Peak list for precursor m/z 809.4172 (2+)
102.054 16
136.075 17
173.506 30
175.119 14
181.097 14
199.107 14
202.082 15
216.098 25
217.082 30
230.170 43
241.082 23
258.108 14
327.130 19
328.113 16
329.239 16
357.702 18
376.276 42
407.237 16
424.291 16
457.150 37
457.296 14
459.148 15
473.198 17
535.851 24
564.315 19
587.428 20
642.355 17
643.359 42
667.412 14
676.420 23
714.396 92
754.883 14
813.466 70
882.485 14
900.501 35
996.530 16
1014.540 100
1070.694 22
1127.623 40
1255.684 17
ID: (+229.16)-VQGEAVSNIQENT
Est. probability: 0.99
Mods: a TMT 6/10/11-plex tag on the N-terminus
Matched intensity: 58%
Cleavages seen: 9 of 12
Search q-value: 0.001
Specificity: one end was not made by the enzyme
Stretches of unproven order: G3-E4, E11-T13
Annotated peaks: 102.054 -> y1-H2O | 202.082 -> SN internal | 216.098 -> y2-H2O | 217.082 -> y2-NH3 | 230.170 -> intact tag | 258.108 -> QE internal | 329.239 -> b1 | 457.296 -> b2 | 473.198 -> y4-H2O | 643.359 -> b4 | 714.396 -> b5 | 813.466 -> b6 | 882.485 -> b7-H2O | 900.501 -> b7 | 996.530 -> b8-H2O | 1014.540 -> b8 | 1127.623 -> b9 | 1255.684 -> b10

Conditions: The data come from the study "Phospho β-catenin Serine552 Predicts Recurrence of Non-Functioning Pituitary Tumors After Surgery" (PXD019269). The sample originates from Homo sapiens. Sample details: material: pituitary tumour tissue; clinical group: non-functioning pituitary tumour; extract: TiO2 phosphopeptide enrichment; tmt channels: non-invasive/non-recurrent (126), invasive (127, 129), recurrent (130); fraction: bRPLC fraction 8. The digesting enzyme was trypsin. Which instrument and fragmentation? LTQ Orbitrap and HCD.